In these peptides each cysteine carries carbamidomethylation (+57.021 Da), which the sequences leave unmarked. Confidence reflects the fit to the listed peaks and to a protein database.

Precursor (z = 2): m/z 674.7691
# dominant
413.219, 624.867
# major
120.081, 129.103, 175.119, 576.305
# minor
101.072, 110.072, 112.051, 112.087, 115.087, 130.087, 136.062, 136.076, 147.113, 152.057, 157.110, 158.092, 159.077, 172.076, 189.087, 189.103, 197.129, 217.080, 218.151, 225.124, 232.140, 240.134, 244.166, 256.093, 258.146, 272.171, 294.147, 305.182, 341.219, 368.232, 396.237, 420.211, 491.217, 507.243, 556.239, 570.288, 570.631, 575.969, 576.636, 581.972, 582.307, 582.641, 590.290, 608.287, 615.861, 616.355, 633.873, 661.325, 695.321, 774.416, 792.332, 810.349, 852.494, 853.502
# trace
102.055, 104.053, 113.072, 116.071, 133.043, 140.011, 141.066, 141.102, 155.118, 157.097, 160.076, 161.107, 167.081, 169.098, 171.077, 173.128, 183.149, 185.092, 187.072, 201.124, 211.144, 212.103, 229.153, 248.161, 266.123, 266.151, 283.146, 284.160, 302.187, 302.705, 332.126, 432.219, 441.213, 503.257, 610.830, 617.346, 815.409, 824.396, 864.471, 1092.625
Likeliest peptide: [Gln->pyro-Glu]-QLS[Phospho]FDSTSDSAK
Assignment confidence: secure
Close rivals: -
Elemental formula: C53H82N13O26P
Theoretical neutral mass: 1347.5232 Da
Explained intensity: 23%
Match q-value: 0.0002
Neutral mass: 1347.524 Da
Matched peaks: 101.07 -> immonium Q; 120.08 -> immonium F; 129.10 -> y(1)-H2O; 130.09 -> y(1)-NH3; 147.11 -> y(1); 197.13 -> a(2); 201.12 -> y(2)-NH3; 218.15 -> y(2); 225.12 -> b(2); 294.15 -> b(3)-H3PO4; 305.18 -> y(3); 420.21 -> y(4); 441.21 -> b(4)-H3PO4; 507.24 -> y(5); 556.24 -> b(5)-H3PO4; 608.29 -> y(6); 695.32 -> y(7); 792.33 -> y(8)-H2O; 810.35 -> y(8)

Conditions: In terms of species, the sample is from Neurospora crassa. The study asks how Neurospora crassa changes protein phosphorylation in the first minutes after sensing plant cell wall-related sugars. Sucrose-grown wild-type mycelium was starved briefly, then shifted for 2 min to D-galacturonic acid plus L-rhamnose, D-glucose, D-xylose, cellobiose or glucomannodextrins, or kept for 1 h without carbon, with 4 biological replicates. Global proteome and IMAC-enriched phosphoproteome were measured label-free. Sample details: strain: FGSC 2489; genotype: wild type; medium: Vogel's salts, pre-grown on 2% sucrose; treatment: D-xylose; dose: 2 mM; time: 2 minute; extract: IMAC phosphopeptide enrichment. Proteolysis was carried out with trypsin. Recorded on Q Exactive.